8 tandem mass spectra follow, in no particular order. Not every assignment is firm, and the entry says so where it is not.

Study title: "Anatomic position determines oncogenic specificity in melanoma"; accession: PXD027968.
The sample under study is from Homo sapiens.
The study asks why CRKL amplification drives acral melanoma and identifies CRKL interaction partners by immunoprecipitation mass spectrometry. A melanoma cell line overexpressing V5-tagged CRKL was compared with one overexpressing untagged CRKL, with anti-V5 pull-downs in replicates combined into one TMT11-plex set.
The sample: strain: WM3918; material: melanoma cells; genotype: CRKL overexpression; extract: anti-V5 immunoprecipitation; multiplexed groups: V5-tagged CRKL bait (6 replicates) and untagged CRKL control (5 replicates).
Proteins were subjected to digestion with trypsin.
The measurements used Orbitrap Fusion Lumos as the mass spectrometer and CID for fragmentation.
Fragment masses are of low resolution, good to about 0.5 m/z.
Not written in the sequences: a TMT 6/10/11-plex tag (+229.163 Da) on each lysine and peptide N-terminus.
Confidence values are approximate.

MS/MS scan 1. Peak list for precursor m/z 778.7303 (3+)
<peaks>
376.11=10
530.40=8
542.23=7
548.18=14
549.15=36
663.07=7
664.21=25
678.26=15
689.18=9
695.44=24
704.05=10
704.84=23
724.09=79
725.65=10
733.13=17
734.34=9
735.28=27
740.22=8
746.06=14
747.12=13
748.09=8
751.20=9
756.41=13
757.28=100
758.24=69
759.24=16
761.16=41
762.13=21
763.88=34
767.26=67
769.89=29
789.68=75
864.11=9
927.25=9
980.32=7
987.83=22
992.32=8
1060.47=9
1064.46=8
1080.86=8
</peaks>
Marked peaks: 757.28 (y6+); 542.23 (b4+); 992.32 (b8+); 704.84 (b12++); 733.13 (b13++); 789.68 (b14++); 987.83 (b18++); 1080.86 (b19++); 663.07 (y12-H2O++); 695.44 (b12-H2O++); 724.09 (b13-H2O++)
Peptide: GVGVFGDMAQDTGIPADIWR
Match confidence: good, 90%
Runners-up: none close
PTMs: only the fixed ones | Intensity explained: 40% | Source protein: Methionine--tRNA ligase, cytoplasmic (MARS1, P56192) | Taxon: Homo sapiens | Precursor neutral mass: 2333.169 Da

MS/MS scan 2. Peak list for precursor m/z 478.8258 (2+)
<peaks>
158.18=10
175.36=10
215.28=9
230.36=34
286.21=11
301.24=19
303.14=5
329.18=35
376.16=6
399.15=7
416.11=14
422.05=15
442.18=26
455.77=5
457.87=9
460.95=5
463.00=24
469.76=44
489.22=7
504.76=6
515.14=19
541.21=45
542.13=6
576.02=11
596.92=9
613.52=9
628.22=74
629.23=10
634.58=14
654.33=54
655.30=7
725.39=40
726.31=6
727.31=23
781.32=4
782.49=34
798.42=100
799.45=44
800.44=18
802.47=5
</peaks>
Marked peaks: 303.14 (y3+); 515.14 (y5+); 628.22 (y6+); 329.18 (b1+); 442.18 (b2+); 654.33 (b4+); 725.39 (b5+); 782.49 (b6+); 301.24 (a1+); 469.76 (p-H2O++); 629.23 (y6+ 13C); 655.30 (b4+ 13C); 726.31 (b5+ 13C)
Peptide: VLIVAGR
Match confidence: tentative, 45%
Runners-up: VLLVAGR - tentative, 45%; VLVIAGR - speculative, 5%
Precursor neutral mass: 955.637 Da

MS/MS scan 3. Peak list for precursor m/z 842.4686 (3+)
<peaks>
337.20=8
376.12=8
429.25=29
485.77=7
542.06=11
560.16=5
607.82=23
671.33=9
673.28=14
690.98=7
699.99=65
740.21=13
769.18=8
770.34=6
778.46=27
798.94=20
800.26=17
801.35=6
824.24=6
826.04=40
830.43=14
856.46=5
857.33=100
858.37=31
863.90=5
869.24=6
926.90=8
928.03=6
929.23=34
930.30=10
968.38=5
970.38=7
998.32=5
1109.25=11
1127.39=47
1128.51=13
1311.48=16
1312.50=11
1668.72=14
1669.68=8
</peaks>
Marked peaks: 376.12 (y1+); 673.28 (y4+); 337.20 (y4++); 857.33 (y6+); 429.25 (y6++); 970.38 (y7+); 485.77 (y7++); 607.82 (y9++); 699.99 (y11++); 798.94 (y13++); 863.90 (y14++); 671.33 (b5+); 800.26 (b6+); 929.23 (b7+); 1127.39 (b9+); 1311.48 (b11+); 778.46 (b13++); 1668.72 (b14+); 926.90 (b16++); 690.98 (y11-H2O++); 968.38 (y16-H2O++); 769.18 (b13-H2O++); 826.04 (b14-H2O++); 998.32 (a8+); 801.35 (b6+ 13C); 858.37 (y6+ 13C); 930.30 (b7+ 13C); 1128.51 (b9+ 13C); 1312.50 (b11+ 13C); 1669.68 (b14+ 13C)
Peptide: DGGLVEEPTPSPFLPSPSLK
Match confidence: good, 90%
Runners-up: none close
PTMs: only the fixed ones | Intensity explained: 88% | Source protein: Trinucleotide repeat-containing gene 6C protein (TNRC6C, Q9HCJ0) | Taxon: Homo sapiens | Precursor neutral mass: 2524.384 Da

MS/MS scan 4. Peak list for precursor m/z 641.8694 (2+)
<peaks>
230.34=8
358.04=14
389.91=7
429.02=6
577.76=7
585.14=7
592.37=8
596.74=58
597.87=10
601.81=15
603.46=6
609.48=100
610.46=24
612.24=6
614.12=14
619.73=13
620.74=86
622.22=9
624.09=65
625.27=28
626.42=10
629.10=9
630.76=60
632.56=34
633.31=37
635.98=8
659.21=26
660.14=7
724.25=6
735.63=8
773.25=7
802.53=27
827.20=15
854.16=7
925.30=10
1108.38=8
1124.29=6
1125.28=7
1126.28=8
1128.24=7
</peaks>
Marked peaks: 624.09 (y6+); 854.16 (y8+); 925.30 (y9+); 358.04 (b1+); 429.02 (b2+); 659.21 (b4+); 827.20 (b6+); 1108.38 (b9+); 632.56 (p-H2O++); 625.27 (y6+ 13C); 660.14 (b4+ 13C)
Peptide: QATEPAPALR
Match confidence: good, 95%
Runners-up: none close
PTMs: only the fixed ones | Intensity explained: 28% | Source protein: Protein O-linked-mannose beta-1,4-N-acetylglucosaminyltransferase 2 (POMGNT2, Q8NAT1) | Taxon: Homo sapiens | Precursor neutral mass: 1281.724 Da

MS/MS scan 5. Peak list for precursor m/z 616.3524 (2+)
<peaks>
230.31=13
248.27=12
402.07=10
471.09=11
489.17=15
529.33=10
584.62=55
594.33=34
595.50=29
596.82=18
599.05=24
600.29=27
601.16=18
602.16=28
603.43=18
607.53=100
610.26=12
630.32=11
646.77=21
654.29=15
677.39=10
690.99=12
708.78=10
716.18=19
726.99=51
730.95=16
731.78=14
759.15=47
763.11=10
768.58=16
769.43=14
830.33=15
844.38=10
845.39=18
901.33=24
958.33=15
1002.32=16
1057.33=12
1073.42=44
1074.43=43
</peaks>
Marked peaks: 630.32 (y5+); 830.33 (y7+); 901.33 (y8+); 402.07 (b2+); 489.17 (b3+); 602.16 (b4+); 716.18 (b5+); 844.38 (b6+); 958.33 (b7+); 1057.33 (b8+); 471.09 (b3-H2O+); 607.53 (p-H2O++)
Peptide: TASINQNVR
Match confidence: firm, 99%
Runners-up: none close
PTMs: only the fixed ones | Intensity explained: 30% | Source protein: Kinesin-like protein KIF18A (KIF18A, Q8NI77) | Taxon: Homo sapiens | Precursor neutral mass: 1230.690 Da

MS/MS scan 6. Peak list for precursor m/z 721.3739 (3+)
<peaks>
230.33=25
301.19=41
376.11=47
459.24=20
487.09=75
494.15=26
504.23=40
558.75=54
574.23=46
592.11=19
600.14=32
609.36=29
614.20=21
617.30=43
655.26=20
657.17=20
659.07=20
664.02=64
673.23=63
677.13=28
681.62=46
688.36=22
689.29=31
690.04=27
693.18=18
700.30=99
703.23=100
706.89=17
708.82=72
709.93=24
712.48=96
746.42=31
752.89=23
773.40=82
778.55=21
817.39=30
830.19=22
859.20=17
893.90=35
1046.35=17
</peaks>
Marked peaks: 376.11 (y1+); 504.23 (y2+); 617.30 (y3+); 746.42 (y4+); 817.39 (y5+); 778.55 (y11++); 859.20 (b5+); 494.15 (b6++); 558.75 (b7++); 609.36 (b8++); 673.23 (b9++); 708.82 (b10++); 773.40 (b11++); 830.19 (b12++); 893.90 (b13++)
Peptide: EFTDHQETQAELQK
Match confidence: firm, 99%
Runners-up: none close
PTMs: only the fixed ones | Intensity explained: 39% | Source protein: Protein diaphanous homolog 3 (DIAPH3, Q9NSV4) | Taxon: Homo sapiens | Precursor neutral mass: 2161.100 Da

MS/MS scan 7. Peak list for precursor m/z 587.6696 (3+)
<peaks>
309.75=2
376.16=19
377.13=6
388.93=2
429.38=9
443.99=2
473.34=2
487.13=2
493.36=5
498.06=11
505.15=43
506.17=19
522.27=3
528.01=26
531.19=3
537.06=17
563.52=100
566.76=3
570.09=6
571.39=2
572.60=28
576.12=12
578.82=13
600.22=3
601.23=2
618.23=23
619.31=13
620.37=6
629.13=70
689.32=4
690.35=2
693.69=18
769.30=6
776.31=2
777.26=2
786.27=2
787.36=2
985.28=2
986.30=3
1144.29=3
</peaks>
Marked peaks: 376.16 (y1+); 505.15 (y2+); 618.23 (y3+); 309.75 (y3++); 689.32 (y4+); 776.31 (y5+); 487.13 (b2+); 786.27 (b5+); 429.38 (b6++); 493.36 (b7++); 629.13 (b10++); 693.69 (b11++); 563.52 (b9-H2O++); 377.13 (y1+ 13C); 506.17 (y2+ 13C); 690.35 (y4+ 13C)
Peptide: WAIADAQSAIEK
Match confidence: firm, 99%
Runners-up: none close
PTMs: only the fixed ones | Intensity explained: 66% | Precursor neutral mass: 1759.987 Da

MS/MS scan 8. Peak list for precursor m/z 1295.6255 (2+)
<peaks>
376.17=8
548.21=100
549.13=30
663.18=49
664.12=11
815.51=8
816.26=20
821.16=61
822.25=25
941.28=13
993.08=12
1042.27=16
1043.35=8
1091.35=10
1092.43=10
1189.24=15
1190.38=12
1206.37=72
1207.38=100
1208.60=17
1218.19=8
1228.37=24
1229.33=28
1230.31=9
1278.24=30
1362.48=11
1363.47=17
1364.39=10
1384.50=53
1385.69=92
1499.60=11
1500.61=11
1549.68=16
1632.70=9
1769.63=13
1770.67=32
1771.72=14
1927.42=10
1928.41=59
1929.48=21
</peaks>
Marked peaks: 376.17 (y1+); 548.21 (y3+); 663.18 (y4+); 941.28 (y6+); 1042.27 (y7+); 1228.37 (y8+); 1384.50 (y10+); 1499.60 (y11+); 1769.63 (y14+); 821.16 (b5+); 1091.35 (b8+); 1206.37 (b9+); 1362.48 (b11+); 1632.70 (b13-NH3+); 549.13 (y3+ 13C); 664.12 (y4+ 13C); 822.25 (b5+ 13C); 1043.35 (y7+ 13C); 1500.61 (y11+ 13C)
Peptide: QYANDNGVDGVWTYDDATK
Match confidence: firm, 99%
Runners-up: none close
PTMs: only the fixed ones | Intensity explained: 50% | Source protein: Immunoglobulin G-binding protein G (spg, P06654) | Taxon: Streptococcus sp. | Precursor neutral mass: 2589.236 Da